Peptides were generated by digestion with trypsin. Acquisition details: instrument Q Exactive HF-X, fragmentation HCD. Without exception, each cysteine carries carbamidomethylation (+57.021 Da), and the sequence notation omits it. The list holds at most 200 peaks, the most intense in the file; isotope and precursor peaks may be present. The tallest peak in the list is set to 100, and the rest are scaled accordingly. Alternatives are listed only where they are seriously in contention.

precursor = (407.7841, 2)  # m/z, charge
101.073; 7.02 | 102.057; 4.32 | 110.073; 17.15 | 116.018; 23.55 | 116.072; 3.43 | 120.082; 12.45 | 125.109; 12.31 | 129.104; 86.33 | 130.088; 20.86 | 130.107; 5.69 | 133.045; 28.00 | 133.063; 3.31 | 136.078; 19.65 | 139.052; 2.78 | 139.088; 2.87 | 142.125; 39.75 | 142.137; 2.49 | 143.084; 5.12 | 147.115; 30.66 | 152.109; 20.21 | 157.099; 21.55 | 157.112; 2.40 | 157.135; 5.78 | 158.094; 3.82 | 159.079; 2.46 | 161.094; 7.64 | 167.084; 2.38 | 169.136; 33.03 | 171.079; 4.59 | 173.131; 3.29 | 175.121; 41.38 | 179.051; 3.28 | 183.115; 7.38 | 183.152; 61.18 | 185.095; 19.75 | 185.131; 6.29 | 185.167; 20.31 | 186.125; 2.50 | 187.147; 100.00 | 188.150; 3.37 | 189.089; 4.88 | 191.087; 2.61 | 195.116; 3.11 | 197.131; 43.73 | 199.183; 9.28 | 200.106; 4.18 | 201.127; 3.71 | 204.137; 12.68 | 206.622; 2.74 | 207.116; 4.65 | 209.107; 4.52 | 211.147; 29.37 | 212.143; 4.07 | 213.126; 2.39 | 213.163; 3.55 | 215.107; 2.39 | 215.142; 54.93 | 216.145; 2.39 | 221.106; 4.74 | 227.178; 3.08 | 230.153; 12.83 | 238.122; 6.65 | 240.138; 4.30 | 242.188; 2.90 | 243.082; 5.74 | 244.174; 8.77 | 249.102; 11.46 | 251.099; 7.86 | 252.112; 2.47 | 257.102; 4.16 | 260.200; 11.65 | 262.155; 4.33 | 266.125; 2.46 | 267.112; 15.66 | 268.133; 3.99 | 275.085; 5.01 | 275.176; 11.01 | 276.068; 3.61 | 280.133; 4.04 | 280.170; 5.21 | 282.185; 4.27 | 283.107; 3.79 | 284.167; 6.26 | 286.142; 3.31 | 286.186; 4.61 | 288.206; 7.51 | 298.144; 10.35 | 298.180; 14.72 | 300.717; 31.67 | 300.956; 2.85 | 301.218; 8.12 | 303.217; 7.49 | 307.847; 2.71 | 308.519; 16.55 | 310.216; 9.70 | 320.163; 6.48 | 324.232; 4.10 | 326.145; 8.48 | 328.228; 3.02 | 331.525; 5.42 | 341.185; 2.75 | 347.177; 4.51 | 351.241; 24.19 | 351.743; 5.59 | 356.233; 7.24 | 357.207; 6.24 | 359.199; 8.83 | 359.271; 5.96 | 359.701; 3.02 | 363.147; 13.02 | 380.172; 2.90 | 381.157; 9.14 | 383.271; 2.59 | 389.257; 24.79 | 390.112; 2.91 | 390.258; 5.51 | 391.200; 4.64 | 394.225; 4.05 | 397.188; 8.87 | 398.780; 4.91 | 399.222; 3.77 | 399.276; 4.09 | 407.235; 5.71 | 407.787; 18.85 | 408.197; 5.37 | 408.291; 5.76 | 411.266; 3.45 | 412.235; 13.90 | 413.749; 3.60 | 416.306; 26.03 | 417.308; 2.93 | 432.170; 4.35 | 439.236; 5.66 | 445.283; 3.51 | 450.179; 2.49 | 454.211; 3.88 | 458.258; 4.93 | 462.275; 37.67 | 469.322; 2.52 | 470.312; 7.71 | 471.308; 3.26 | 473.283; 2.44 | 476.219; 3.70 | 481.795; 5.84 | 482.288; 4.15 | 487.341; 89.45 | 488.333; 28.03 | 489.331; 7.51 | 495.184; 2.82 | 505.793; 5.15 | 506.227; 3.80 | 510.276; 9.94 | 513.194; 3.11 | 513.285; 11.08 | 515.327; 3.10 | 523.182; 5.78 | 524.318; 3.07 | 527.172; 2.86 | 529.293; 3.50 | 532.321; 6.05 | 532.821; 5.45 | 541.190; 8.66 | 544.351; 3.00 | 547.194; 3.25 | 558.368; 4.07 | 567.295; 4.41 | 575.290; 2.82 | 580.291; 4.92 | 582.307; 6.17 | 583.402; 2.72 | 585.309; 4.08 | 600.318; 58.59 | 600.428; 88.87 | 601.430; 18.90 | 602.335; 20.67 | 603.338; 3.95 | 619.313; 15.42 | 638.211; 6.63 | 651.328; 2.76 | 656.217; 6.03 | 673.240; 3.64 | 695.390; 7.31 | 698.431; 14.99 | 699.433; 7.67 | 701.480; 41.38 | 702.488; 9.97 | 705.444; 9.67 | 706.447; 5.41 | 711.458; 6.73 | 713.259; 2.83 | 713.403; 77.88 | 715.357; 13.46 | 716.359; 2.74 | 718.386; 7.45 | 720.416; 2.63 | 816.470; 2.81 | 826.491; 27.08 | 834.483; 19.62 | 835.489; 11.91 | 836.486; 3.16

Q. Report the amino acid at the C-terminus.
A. R, that is, arginine.

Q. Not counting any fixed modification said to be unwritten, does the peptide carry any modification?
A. None.

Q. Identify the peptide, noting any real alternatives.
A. LTIAIKR
ID confidence: 0.99

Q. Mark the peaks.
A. 175.12 (y1+) | 303.22 (y2+) | 416.31 (y3+) | 487.34 (y4+) | 244.17 (y4++) | 600.43 (y5+) | 300.72 (y5++) | 701.48 (y6+) | 351.24 (y6++) | 215.14 (b2+) | 328.23 (b3+) | 157.11 (y1-H2O+) | 158.09 (y1-NH3+) | 470.31 (y4-NH3+) | 583.40 (y5-NH3+) | 197.13 (b2-H2O+) | 310.22 (b3-H2O+) | 187.15 (a2+) | 398.78 (p-H2O++) | 407.79 (p++) | 188.15 (a2+ iso1) | 216.15 (b2+ iso1) | 301.22 (y5++ iso1) | 351.74 (y6++ iso1) | 408.29 (p++ iso1) | 417.31 (y3+ iso1) | 601.43 (y5+ iso1) | 702.49 (y6+ iso1)

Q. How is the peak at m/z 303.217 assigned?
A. The identity of the m/z 303.217 peak is y2+: the last 2 residues (KR), charge 1+.

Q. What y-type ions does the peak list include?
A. y1, y2, y3, y4, y5 and y6.

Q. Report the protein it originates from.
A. Small ribosomal subunit protein bS18 (rpsR, A0A2R8A482, Carnobacterium divergens), residues 59 to 65 (not unique: other genes encoding it, 2).